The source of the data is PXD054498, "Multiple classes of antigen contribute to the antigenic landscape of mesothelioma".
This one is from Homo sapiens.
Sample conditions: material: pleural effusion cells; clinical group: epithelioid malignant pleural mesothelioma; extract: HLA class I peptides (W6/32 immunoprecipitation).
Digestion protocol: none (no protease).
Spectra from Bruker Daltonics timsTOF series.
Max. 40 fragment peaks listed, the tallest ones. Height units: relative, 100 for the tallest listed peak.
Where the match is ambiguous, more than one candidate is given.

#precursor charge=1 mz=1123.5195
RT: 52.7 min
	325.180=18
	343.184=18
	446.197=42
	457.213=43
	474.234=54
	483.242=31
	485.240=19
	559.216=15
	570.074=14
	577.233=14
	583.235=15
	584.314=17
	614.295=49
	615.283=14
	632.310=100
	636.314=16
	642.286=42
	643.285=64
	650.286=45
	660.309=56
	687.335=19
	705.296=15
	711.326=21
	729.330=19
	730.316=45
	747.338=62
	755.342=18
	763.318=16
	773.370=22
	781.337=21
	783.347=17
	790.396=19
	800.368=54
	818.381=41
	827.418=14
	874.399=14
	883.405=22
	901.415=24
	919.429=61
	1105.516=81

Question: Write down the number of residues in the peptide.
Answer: It contains 9 residues.

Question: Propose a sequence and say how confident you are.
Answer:
* QTLMWSATW - 99%

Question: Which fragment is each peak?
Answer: 446.197 [y4-H2O] | 457.213 [b4-NH3] | 474.234 [b4] | 632.310 [a5] | 642.286 [b5-H2O] | 643.285 [b5-NH3] | 650.286 [y5] | 660.309 [b5] | 729.330 [b6-H2O] | 730.316 [b6-NH3] | 747.338 [b6] | 763.318 [y6-H2O] | 781.337 [y6] | 800.368 [b7-H2O] | 818.381 [b7] | 901.415 [b8-H2O] | 919.429 [b8] | 1105.516 [p-H2O]

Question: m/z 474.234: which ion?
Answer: The signal at m/z 474.234 corresponds to b4, namely the first 4 residues (QTLM), charge 1+.

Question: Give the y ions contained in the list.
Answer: y5 and y6.